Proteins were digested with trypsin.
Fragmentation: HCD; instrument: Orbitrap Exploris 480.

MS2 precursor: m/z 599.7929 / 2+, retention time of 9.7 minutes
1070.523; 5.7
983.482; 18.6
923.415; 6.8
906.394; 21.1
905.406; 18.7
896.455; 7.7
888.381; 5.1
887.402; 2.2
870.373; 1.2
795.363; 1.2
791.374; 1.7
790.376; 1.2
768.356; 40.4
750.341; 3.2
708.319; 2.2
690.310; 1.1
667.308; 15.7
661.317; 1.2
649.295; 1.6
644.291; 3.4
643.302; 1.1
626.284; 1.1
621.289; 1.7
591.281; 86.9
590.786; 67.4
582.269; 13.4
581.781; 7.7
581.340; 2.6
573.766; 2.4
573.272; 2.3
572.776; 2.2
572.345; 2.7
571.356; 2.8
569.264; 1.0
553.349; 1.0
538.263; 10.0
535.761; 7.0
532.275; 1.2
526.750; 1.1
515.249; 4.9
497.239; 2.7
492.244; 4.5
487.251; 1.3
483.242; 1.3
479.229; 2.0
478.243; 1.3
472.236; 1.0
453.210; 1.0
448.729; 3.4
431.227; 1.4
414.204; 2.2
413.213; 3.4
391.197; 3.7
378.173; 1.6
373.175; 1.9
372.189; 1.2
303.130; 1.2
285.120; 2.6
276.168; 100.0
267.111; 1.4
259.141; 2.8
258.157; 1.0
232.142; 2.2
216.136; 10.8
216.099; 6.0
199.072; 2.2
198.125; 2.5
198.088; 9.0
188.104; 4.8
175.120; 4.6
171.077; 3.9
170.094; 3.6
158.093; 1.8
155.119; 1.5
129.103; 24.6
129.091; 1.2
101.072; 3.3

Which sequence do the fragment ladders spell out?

The precursor at m/z 599.7929 with charge 2+ has a neutral mass of 1197.571 Da.

y-ion series, C-terminus onward, starting at 19.018 (water plus a proton):
y1 175.120: +156.102 = R
y2 276.168: +101.048 = T
y3 391.197: +115.029 = D
y4 538.263: +147.066 = F
y5 667.308: +129.045 = E
y6 768.356: +101.048 = T
y7 896.455: +128.099 = K
y8 983.482: +87.027 = S
y9 1070.523: +87.041 = S
From the final y ion to the full peptide (MH+): 128.06 = Q

b-ion series, N-terminus onward, starting at 1.007 (a proton):
b2 216.099: +215.092 = a gap that fits N + T, or Q + S (order open)
b3 303.130: +87.031 = S
b4 431.227: +128.097 = K
b5 532.275: +101.048 = T
b6 661.317: +129.042 = E
b8 923.415: +262.098 = a gap that fits D + F, or M + M (order open)
Last b ion to MH+ minus water: 257.15 = a gap that fits E + K, or R + T (order open)

Calculated mass 1197.563 Da; matched peptide QSSKTEFDTR.

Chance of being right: 99%
Fragment matches: a1 at 101.072, y1-NH3 at 158.093, y1 at 175.120, a2 at 188.104, b2-H2O at 198.088, internal SK-H2O at 198.125, b2-NH3 at 199.072, b2 at 216.099, internal SK at 216.136, y2-H2O at 258.157, y2-NH3 at 259.141, y2 at 276.168, b3-H2O at 285.120, b3 at 303.130, y3 at 391.197, b4-H2O at 413.213, b4-NH3 at 414.204, b4 at 431.227, y7 2+ at 448.729, b8-H2O 2+ at 453.210, y8-H2O 2+ at 483.242, y8 2+ at 492.244, b5-NH3 at 515.249, b5 at 532.275, y9 2+ at 535.761, y4 at 538.263, precursor-H2O 2+ at 590.786, precursor-NH3 2+ at 591.281, b6-H2O at 643.302, b6-NH3 at 644.291, y5-H2O at 649.295, b6 at 661.317, y5 at 667.308, y6-H2O at 750.341, y6 at 768.356, b7-H2O at 790.376, y7 at 896.455, b8-H2O at 905.406, b8-NH3 at 906.394, b8 at 923.415, y8 at 983.482, y9 at 1070.523